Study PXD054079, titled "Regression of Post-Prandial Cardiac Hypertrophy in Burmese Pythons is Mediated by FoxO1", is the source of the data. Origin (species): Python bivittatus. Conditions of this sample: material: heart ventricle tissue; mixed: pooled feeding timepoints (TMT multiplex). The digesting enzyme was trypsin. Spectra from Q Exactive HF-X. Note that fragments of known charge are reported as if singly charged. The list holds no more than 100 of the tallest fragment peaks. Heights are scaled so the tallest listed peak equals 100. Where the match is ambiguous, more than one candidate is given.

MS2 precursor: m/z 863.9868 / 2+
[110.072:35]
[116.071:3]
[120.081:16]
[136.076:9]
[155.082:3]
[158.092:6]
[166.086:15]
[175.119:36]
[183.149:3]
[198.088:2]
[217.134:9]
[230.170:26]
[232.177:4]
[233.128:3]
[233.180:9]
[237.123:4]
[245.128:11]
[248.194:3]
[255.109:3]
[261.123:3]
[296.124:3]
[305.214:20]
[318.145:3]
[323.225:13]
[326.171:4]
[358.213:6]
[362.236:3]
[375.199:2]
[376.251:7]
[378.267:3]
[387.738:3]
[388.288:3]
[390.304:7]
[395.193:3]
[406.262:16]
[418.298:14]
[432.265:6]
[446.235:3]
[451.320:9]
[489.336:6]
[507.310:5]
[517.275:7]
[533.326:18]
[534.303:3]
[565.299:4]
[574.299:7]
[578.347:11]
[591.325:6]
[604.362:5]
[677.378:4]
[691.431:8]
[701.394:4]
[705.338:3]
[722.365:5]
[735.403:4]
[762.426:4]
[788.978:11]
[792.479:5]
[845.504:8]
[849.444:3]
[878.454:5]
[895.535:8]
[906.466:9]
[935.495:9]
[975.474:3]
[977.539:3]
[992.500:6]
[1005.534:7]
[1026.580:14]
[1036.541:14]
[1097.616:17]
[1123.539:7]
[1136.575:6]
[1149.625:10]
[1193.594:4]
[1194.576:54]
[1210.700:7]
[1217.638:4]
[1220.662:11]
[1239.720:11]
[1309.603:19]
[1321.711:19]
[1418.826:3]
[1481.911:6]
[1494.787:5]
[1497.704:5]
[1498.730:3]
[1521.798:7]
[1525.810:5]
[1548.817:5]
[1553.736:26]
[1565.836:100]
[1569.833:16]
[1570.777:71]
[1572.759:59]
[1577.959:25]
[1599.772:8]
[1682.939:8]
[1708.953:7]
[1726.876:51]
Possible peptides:
#1 (+304.21)-TTALTAYALAAAER | confident, 99%
Calculated monoisotopic mass: 1725.9586 Da
Error: +0.3 ppm
Explained intensity: 22%
Backbone bonds with an ion: 11 of 13
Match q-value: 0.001
Protein's organism: Python bivittatus
Peptide ends: one end was not made by the enzyme
Stretches of unproven order: A6-Y7, A12-E13
Peak identities: imm(Y) at 136.076 | y1-17 at 158.092 | y1 at 175.119 | intact tag at 305.214 | y3 at 375.199 | a1 at 378.267 | b1 at 406.262 | y4 at 446.235 | b2 at 507.310 | y5 at 517.275 | b3 at 578.347 | b4 at 691.431 | y7 at 701.394 | b5 at 792.479 | b6-18 at 845.504 | y9 at 935.495 | b7 at 1026.580 | y10 at 1036.541 | b8 at 1097.616 | y11 at 1149.625 | b9 at 1210.700 | y12 at 1220.662 | y13 at 1321.711